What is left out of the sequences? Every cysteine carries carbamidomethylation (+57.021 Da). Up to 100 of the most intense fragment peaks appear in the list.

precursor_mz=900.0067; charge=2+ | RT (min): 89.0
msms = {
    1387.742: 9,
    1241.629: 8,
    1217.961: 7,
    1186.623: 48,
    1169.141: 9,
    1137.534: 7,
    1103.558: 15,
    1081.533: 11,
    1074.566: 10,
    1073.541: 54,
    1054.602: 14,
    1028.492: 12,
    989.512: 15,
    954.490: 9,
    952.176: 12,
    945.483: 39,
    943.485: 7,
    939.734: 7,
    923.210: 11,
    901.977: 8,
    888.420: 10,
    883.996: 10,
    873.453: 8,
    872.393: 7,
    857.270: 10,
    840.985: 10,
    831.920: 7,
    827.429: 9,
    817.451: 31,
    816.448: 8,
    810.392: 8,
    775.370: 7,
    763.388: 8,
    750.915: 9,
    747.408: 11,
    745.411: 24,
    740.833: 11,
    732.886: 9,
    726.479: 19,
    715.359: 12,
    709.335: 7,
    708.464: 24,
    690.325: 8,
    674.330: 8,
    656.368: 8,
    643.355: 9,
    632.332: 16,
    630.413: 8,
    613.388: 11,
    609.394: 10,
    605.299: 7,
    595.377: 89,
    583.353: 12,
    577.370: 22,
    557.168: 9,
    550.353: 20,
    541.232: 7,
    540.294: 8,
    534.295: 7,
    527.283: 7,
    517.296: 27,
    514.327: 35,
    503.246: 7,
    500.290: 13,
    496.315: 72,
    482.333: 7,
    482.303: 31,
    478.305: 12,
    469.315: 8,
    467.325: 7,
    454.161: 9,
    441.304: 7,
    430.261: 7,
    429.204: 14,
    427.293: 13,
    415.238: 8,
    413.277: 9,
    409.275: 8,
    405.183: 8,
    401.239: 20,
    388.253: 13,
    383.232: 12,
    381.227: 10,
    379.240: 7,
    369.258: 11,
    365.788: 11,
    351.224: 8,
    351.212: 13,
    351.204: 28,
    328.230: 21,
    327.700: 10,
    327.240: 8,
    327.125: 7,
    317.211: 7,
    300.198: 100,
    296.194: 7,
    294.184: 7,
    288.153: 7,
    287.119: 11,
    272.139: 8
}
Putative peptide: SVILTVLQEALDEAGLK, probability 0.99
Error: -5.5 ppm; Intensity explained: 42%; Bonds covered: 11 of 16; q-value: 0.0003; Measured neutral mass: 1797.999 Da
Peak annotations:
mz,ion
300.198,b3
388.253,y4
413.277,b4
427.293,internal VILT
496.315,b5-H2O
514.327,b5
517.296,y5
595.377,b6-H2O
613.388,b6
632.332,y6
643.355,y12²⁺
708.464,b7-H2O
726.479,b7
745.411,y7
816.448,y8
945.483,y9
1054.602,b10
1073.541,y10
1186.623,y11

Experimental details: Sample conditions: extract: PBS wash with protease inhibitors. Cleaved with trypsin. Instrument = timsTOF Pro.